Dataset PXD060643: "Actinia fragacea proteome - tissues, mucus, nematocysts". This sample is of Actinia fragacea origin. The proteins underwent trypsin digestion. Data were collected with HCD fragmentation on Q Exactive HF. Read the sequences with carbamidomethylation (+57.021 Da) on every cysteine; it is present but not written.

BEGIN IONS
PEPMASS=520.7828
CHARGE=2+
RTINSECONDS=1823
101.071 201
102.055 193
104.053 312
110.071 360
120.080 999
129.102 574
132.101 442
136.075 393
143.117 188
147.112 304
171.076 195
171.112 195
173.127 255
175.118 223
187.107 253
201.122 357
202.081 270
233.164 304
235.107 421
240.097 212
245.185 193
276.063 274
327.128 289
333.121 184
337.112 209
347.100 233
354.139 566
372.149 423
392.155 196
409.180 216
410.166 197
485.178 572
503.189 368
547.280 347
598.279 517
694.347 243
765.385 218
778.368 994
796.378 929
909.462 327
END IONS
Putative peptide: KPEGDAPTII
Confidence in the match: 75%
Also possible: none
Annotation:
b8-18	778.37
b8	796.38
b6	598.28
y1	132.10
b9	909.46
y2	245.19
imm E	102.06